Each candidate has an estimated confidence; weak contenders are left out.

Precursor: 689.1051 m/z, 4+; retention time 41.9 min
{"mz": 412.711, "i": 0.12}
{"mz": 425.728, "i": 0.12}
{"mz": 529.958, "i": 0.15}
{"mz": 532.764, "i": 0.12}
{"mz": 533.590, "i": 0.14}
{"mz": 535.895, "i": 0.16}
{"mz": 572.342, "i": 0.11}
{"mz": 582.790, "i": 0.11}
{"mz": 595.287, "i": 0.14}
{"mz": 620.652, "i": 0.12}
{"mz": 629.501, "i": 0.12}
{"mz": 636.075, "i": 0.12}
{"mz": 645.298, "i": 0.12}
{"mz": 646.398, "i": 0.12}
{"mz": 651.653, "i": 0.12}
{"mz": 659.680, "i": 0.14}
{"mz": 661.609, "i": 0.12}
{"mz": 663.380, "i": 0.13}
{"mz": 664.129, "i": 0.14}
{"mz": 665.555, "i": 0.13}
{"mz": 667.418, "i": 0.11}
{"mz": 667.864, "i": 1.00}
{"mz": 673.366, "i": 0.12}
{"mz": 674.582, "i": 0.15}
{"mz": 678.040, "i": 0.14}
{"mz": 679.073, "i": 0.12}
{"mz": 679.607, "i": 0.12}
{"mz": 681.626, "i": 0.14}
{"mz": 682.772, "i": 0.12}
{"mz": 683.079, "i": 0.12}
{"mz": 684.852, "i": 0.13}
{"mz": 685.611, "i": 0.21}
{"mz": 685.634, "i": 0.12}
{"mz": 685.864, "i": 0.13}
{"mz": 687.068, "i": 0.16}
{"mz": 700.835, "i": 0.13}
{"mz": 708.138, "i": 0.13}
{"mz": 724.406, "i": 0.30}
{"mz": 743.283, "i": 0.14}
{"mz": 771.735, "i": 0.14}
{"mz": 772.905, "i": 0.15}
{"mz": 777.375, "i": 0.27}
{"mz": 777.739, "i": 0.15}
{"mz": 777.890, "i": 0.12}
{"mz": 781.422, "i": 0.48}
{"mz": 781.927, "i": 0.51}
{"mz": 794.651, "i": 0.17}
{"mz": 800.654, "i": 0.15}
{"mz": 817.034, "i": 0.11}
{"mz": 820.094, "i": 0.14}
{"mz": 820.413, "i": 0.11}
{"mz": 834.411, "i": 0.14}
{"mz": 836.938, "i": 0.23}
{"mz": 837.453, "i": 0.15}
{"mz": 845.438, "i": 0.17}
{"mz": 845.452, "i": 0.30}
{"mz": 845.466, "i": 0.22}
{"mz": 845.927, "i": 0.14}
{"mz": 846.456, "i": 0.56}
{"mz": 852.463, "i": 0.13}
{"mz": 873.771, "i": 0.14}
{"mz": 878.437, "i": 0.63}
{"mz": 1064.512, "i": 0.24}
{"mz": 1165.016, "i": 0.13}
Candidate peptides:
- GIRFSSETWQNLGTLQRLAEAGYR [strong, 90%]
Monoisotopic mass: 2752.4045 Da
Precursor mass error: -4.8 ppm
Intensity explained: 41%
Cleavages seen: 8 of 23
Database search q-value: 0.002
Protein's organism: Mus musculus
Residues whose order the peaks leave open: G1-E7, G13-L15, Q16-A19, E20-R24
Interpreted peaks: 532.764 [b9^2+]; 595.287 [y5]; 645.298 [b11-NH3^2+]; 659.680 [y17^3+]; 667.864 [y12^2+]; 684.852 [parent-NH3^4+]; 724.406 [y13^2+]; 772.905 [y14-NH3^2+]; 777.375 [b7]; 781.422 [y14^2+]; 781.927 [y14^2+ 13C]; 836.938 [b15-H2O^2+]; 845.452 [y15^2+]; 845.927 [b15^2+]; 878.437 [b8]; 1064.512 [b9]

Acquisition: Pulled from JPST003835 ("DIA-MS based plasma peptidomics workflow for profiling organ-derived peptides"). The sample was prepared from Mus musculus. Experimental condition: material: liver; extract: endogenous peptide extract. Note that the peptides were measured with no protease digestion. Mass spectrometer used: timsTOF HT.